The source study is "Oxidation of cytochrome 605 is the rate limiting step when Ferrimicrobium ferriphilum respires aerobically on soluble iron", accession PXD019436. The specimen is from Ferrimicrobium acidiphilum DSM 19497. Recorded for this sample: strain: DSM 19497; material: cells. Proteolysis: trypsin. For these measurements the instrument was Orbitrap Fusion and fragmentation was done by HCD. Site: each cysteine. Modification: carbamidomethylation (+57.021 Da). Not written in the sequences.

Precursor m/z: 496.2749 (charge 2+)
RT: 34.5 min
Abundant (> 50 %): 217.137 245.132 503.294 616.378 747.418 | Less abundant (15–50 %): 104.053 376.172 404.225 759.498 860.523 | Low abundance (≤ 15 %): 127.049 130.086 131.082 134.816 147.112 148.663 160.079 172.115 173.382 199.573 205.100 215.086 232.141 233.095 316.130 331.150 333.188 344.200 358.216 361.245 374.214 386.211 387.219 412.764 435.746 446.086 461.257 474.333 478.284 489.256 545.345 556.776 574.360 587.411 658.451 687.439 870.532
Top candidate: MLMLVATGR (almost certain)
Modifications: none; Molecular formula: C42H78N12O11S2; Calculated mass: 990.5354 Da; Precursor mass error: -0.2 ppm; Matched intensity: 74%; Protein: DUF962 domain-containing protein (FEAC_11870, A0A0D8FVB2); Position in protein: 81-89; Measured neutral mass: 990.535 Da; Order taken from the database: M1-L2, G8-R9
Fragment annotation: 232.141 y2; 333.188 y3; 404.225 y4; 503.294 y5; 616.378 y6; 747.418 y7; 374.214 y7^2+; 245.132 b2; 376.172 b3; 489.256 b4; 386.211 y4-H2O; 217.137 a2; 344.200 int MLV; 358.216 int LML; 104.053 M immonium
Looks chimeric with: MTTALLTLK (2+, m/z 496.30): 147.112 y1; 233.095 b2; 361.245 y3; 587.411 y5; 658.451 y6; 759.498 y7